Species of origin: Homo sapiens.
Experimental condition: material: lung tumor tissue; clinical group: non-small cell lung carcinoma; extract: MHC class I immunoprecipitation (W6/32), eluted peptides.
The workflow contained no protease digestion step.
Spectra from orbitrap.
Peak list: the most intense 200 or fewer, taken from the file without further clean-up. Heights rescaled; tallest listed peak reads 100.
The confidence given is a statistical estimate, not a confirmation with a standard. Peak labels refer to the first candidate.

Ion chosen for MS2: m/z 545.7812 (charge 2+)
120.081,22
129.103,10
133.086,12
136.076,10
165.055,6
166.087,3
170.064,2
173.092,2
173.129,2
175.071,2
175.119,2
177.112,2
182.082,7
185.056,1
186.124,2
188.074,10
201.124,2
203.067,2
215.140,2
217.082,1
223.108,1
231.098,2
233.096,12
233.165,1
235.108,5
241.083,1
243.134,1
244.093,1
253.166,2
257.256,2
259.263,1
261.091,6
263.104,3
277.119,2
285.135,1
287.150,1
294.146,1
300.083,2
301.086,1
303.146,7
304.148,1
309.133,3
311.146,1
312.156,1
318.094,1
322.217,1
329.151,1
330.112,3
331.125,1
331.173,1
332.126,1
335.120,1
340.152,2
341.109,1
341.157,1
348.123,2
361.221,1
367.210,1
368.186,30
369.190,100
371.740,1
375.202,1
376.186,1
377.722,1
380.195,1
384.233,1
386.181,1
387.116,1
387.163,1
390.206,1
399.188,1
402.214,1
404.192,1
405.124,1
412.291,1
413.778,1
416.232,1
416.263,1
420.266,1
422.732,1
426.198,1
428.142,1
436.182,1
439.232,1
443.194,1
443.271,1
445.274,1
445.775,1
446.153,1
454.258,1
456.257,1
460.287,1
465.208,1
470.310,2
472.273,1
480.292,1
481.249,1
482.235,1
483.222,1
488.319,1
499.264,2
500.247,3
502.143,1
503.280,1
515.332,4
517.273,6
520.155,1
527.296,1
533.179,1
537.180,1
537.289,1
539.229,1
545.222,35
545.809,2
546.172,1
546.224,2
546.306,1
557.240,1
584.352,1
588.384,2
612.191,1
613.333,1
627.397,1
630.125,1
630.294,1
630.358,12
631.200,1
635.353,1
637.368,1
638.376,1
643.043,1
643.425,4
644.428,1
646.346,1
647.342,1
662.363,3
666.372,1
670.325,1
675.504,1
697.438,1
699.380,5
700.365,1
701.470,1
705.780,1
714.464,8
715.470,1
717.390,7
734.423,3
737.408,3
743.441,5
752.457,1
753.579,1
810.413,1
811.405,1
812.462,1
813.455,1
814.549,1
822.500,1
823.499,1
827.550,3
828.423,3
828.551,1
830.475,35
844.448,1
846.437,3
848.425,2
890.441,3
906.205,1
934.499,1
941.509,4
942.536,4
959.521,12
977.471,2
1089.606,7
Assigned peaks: 517.273: y4, 630.358: y5 +I, 743.441: y6 +I, 830.475: y7 +S, 959.521: y8 +E, 261.091: b2 +ME, 348.123: b3 +S, 499.264: y4-H2O, 500.247: y4-NH3, 613.333: y5-NH3, 812.462: y7-H2O, 813.455: y7-NH3, 941.509: y8-H2O, 330.112: b3-H2O, 443.194: b4-H2O, 233.096: a2, 384.233: internal-IRN, 386.181: internal-RND, 470.310: internal-SIIR
Possible peptides:
* MESIIRNDL	high
Formula: C45H79N13O16S | Theoretical neutral mass: 1089.5488 Da | Precursor mass error: -0.9 ppm | Matched intensity: 20% | Backbone bonds with an ion: 5 of 8 | From protein: Forkhead box protein O1 (FOXO1, Q12778) | Residues: 614-622